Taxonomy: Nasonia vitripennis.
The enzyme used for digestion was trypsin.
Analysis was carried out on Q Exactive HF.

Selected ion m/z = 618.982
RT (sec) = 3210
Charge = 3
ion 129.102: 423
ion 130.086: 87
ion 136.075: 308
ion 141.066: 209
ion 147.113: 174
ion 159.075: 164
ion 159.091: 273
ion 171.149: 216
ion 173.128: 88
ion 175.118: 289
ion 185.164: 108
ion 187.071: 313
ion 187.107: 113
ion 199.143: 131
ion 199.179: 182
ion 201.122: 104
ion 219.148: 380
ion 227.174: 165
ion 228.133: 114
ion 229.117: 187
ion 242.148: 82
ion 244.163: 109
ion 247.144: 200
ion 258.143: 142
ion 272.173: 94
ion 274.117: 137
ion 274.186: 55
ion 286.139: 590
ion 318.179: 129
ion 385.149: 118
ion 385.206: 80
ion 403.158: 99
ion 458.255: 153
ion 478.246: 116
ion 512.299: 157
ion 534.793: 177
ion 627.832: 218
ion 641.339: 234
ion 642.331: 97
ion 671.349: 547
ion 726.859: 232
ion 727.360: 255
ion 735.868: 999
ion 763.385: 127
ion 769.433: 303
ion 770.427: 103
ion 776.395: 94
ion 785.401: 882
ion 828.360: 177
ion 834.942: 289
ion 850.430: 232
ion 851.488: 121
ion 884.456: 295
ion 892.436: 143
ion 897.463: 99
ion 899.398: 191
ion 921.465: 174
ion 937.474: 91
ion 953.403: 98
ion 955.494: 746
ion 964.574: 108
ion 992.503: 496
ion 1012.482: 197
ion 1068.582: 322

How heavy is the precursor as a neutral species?
Using (m/z − 1.00728) × 3, the mass is 1853.924 Da.

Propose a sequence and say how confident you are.
- ADVVESWIADKETHVR (99%)

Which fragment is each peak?
159.075 a2
159.091 imm. W
171.149 internal VV-CO
175.118 y1
187.071 b2
199.143 internal VV
201.122 internal VE-CO
229.117 internal VE
258.143 a3
274.117 internal SW
274.186 y2
286.139 b3
385.149 internal ESW-H2O
385.206 b4
403.158 internal ESW
478.246 y8++
512.299 y4
534.793 y9++
627.832 y10++
641.339 y5
671.349 y11++
726.859 y12-H2O++
727.360 y12-NH3++
735.868 y12++
769.433 y6
776.395 y13-H2O++
785.401 y13++
834.942 y14++
884.456 y7
937.474 y8-H2O
955.494 y8
1068.582 y9

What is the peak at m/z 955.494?
That peak, m/z 955.494, is y8: the last 8 residues (ADKETHVR), charge 1+.